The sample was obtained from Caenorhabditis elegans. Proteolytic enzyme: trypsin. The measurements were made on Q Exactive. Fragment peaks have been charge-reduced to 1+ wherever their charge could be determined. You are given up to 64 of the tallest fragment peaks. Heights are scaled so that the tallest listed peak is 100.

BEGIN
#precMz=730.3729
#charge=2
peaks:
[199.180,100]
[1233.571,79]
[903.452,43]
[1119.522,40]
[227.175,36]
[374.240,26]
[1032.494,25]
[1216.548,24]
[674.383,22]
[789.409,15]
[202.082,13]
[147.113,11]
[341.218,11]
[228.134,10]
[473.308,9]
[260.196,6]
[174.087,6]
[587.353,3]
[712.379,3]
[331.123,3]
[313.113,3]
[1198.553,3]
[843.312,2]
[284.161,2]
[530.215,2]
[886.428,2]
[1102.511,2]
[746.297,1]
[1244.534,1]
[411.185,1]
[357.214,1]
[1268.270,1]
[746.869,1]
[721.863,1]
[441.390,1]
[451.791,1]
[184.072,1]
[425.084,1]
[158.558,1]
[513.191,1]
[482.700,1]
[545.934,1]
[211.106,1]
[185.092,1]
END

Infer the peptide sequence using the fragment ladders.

Precursor record: m/z 730.3729 | charge 2+ | neutral mass 1458.731 Da.

y ions, from the C-terminus, starting at water plus a proton (19.018):
y1 147.113: +128.095 = K
y2 260.196: +113.083 = L/I
y3 374.240: +114.044 = N
y4 473.308: +99.068 = V
y5 587.353: +114.045 = N
y6 674.383: +87.030 = S
y7 789.409: +115.026 = D
y8 903.452: +114.043 = N
y9 1032.494: +129.042 = E
y10 1119.522: +87.028 = S
y11 1233.571: +114.049 = N
From the last y ion to the whole peptide (MH+): 226.17 = perhaps L/I + L/I

Start at 1.007 (a proton) and follow the b series from the N-terminus:
b2 227.175: +226.168 = perhaps L/I + L/I
b3 341.218: +114.043 = N

Combined: <gap 226.168>NSENDSNVNLK. These steps give only the mass of each gap. L stands for leucine or isoleucine, which have the same mass.

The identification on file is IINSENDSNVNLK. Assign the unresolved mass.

226.168 Da is II, whose residues add up to 226.168.
Its calculated mass is 1458.731 Da, and the precursor gives 1458.731.

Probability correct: 0.99
Ions assigned:
| m/z | ion |
|---|---|
| 147.113 | y_1 |
| 174.087 | internal NS-CO |
| 184.072 | internal NS-H2O |
| 199.180 | a_2 |
| 202.082 | internal NS |
| 227.175 | b_2 |
| 228.134 | internal IN |
| 260.196 | y_2 |
| 313.113 | internal NSE-H2O |
| 331.123 | internal NSE |
| 341.218 | b_3 |
| 357.214 | y_3-NH3 |
| 374.240 | y_3 |
| 473.308 | y_4 |
| 587.353 | y_5 |
| 674.383 | y_6 |
| 721.863 | precursor-NH3++ |
| 789.409 | y_7 |
| 886.428 | y_8-NH3 |
| 903.452 | y_8 |
| 1032.494 | y_9 |
| 1119.522 | y_10 |
| 1216.548 | y_11-NH3 |
| 1233.571 | y_11 |